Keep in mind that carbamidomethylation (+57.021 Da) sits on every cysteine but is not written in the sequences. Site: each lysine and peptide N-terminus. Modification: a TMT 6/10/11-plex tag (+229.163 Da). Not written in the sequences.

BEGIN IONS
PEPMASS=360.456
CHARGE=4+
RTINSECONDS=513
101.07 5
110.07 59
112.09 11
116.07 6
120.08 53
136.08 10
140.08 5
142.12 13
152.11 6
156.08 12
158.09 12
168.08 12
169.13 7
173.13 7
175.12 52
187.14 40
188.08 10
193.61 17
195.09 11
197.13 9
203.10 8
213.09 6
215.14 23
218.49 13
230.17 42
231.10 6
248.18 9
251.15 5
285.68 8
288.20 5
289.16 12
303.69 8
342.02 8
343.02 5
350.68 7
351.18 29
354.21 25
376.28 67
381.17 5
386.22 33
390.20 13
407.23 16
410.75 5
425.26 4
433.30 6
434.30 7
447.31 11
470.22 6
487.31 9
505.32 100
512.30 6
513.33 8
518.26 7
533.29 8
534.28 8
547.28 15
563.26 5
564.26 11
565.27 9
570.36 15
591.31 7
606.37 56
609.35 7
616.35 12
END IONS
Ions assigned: 376.28: y1, 110.07: Imm-H, 230.17: intact tag, 354.21: y4++, 570.36: y3, 390.20: b1, 285.68: y3++, 513.33: y2, 591.31: a3, 518.26: b2, 101.07: Imm-Q, 410.75: y5++
Top candidate: CQTIHGHK
ID confidence: 0.99
Alternative assignments: none in contention
PTMs: only the fixed ones
Calculated monoisotopic mass: 1437.7916 Da
Share of listed intensity explained: 25%
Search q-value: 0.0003
Order not fixed by the main ion series: none

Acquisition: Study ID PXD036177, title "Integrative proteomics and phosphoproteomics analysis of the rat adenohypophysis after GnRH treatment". The sample is from Rattus norvegicus. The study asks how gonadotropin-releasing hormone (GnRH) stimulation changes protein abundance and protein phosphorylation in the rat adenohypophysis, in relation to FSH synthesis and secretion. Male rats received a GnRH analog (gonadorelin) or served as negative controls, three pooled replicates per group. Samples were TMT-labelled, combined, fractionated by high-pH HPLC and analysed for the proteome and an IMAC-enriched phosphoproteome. Sample conditions: material: adenohypophysis; multiplexed conditions: negative control and GnRH (gonadorelin) treated. Cleavage enzyme: trypsin. The instrument was Q Exactive HF, and the fragmentation method was HCD.